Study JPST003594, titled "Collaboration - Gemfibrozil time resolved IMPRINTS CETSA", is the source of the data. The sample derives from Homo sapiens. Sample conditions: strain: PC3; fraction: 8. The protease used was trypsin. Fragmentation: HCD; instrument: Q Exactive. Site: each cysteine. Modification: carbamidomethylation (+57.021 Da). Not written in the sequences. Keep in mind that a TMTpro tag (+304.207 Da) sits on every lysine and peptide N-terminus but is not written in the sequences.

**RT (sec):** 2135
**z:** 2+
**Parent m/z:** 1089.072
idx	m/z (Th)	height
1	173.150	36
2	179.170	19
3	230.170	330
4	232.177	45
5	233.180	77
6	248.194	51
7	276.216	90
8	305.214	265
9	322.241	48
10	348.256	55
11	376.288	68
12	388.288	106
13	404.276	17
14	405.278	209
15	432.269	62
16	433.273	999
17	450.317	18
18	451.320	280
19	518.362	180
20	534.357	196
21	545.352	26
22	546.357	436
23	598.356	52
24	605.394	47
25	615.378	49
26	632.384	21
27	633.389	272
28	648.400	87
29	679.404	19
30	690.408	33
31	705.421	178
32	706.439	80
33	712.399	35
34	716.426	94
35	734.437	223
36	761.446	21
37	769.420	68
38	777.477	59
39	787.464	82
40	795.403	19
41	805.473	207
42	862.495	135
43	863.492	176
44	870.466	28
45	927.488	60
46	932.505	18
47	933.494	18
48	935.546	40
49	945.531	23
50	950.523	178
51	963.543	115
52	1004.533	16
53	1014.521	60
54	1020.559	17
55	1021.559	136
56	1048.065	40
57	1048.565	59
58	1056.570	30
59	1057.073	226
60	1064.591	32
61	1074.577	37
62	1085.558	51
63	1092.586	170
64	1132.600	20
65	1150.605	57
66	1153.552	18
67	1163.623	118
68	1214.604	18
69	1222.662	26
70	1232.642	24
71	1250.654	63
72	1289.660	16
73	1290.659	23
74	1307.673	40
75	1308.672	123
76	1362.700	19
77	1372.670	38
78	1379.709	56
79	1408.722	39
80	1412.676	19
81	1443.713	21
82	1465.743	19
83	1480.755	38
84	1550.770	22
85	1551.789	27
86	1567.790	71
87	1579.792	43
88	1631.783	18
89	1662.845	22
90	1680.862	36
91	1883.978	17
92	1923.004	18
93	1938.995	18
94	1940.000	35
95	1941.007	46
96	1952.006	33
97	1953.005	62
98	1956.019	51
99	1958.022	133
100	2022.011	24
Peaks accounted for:
y1 +K: 451.320
y2 +M[+15.9949]: 598.356
y3 +N: 712.399
y4 +G: 769.420
y5 +T: 870.466
y6 +G: 927.488
y7 +S: 1014.521
y8 +A: 1085.558
y9 +E: 1214.604
y11 +GT: 1372.670
y12 +A: 1443.713
y14 +ST: 1631.783
b1 +Q: 433.273
b2 +I: 546.357
b3 +S: 633.389
b4 +T: 734.437
b5 +A: 805.473
b6 +G: 862.495
b7 +T: 963.543
b8 +E: 1092.586
b9 +A: 1163.623
b10 +S: 1250.654
b11 +G: 1307.673
b12 +T: 1408.722
b13 +G: 1465.743
b14 +N: 1579.792
y2-CH4SO: 534.357
y3-CH4SO: 648.400
y4-CH4SO: 705.421
y6-CH4SO: 863.492
y7-CH4SO: 950.523
y8-CH4SO: 1021.559
y9-CH4SO: 1150.605
y11-CH4SO: 1308.672
y12-CH4SO: 1379.709
y13-CH4SO: 1480.755
y14-CH4SO: 1567.790
y15-CH4SO: 1680.862
b3-H2O: 615.378
b4-H2O: 716.426
b5-H2O: 787.464
b7-H2O: 945.531
b8-H2O: 1074.577
b10-H2O: 1232.642
b11-H2O: 1289.660
b11-NH3: 1290.659
a1: 405.278
a2: 518.362
a3: 605.394
a4: 706.439
a5: 777.477
a7: 935.546
a8: 1064.591
a10: 1222.662
a14: 1551.789
precursor-CH4SO++: 1057.073
whole tag: 305.214
Possible sequences: {"QISTAGTEASGTGNM[+15.9949]K": 0.99}
Mods: oxidation on M15; Elemental formula: C77[13C]14H155N21[15N]4O33S; Calculated monoisotopic mass: 2176.1291 Da; Cleavages seen: 15 of 15; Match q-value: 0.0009; Neutral mass: 2176.129 Da; Specificity: one end was not made by the enzyme; Stretches of unproven order: none